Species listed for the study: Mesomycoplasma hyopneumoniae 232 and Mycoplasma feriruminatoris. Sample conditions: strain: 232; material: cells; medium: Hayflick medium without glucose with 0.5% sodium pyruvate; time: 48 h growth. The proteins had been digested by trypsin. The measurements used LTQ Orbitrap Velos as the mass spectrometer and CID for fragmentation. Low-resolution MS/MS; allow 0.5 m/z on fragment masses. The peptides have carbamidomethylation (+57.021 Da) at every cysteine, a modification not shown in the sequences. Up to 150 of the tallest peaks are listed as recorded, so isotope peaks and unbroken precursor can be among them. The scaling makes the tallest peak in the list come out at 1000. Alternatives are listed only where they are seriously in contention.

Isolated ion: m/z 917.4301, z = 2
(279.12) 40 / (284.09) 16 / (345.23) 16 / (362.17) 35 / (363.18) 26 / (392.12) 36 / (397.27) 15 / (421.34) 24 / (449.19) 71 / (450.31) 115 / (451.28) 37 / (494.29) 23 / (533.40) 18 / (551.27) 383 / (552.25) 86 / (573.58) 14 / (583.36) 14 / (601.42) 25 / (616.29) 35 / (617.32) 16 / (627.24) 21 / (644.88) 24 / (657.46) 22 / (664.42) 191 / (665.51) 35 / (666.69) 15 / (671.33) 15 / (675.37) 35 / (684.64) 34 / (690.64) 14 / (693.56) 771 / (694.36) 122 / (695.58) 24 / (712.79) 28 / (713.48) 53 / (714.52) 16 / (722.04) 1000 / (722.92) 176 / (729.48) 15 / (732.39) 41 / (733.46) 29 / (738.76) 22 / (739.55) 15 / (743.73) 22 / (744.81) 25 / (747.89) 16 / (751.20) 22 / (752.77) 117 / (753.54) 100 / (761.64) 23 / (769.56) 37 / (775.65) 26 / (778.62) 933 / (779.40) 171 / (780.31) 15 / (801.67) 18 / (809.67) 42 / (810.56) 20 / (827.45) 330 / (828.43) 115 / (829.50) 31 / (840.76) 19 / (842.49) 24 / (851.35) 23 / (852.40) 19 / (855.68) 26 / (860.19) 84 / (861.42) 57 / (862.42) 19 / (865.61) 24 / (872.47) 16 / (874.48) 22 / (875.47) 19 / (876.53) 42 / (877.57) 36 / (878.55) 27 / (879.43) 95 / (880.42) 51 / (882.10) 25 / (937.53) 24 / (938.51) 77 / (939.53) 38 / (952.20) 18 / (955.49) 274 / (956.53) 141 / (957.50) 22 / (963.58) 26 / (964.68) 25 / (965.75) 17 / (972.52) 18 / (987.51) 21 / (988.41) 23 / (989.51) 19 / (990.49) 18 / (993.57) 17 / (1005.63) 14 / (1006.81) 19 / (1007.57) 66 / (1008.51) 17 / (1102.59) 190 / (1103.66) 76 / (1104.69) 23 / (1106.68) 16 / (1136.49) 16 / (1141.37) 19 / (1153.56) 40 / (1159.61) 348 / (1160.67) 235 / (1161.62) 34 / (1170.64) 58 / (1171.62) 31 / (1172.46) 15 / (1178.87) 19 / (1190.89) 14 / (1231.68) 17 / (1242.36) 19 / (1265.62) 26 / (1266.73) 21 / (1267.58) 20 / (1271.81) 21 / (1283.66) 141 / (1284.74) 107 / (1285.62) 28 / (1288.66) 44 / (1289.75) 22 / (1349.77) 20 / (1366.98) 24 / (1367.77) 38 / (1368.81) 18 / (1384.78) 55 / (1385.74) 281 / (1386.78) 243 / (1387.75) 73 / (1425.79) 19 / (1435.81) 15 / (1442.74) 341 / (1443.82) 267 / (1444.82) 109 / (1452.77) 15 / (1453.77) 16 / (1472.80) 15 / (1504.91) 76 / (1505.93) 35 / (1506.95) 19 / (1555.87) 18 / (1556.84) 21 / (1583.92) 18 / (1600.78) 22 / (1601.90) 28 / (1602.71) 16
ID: DYLGPEGFQYITSESK, 99%
Intensity explained: 71%
Backbone bonds with an ion: 13 of 15
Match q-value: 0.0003
Taxon: Mesomycoplasma hyopneumoniae
Precursor neutral mass: 1832.846 Da
Matched peaks: 450.31 y4, 551.27 y5, 664.42 y6, 827.45 y7, 955.49 y8, 1102.59 y9, 1159.61 y10, 1288.66 y11, 644.88 y11^2, 1385.74 y12, 693.56 y12^2, 1442.74 y13, 722.04 y13^2, 778.62 y14^2, 860.19 y15^2, 279.12 b2, 449.19 b4, 675.37 b6, 732.39 b7, 879.43 b8, 1007.57 b9, 1170.64 b10, 1283.66 b11, 1384.78 b12, 1600.78 b14, 937.53 y8-H2O, 938.51 y8-NH3, 657.46 b6-H2O, 1153.56 b10-NH3, 1265.62 b11-H2O, 421.34 a4, 451.28 y4+i, 552.25 y5+i, 665.51 y6+i, 828.43 y7+i, 880.42 b8+i, 939.53 y8-NH3+i, 956.53 y8+i, 1008.51 b9+i, 1103.66 y9+i, 1160.67 y10+i, 1171.62 b10+i, 1284.74 b11+i, 1289.75 y11+i, 1386.78 y12+i, 1443.82 y13+i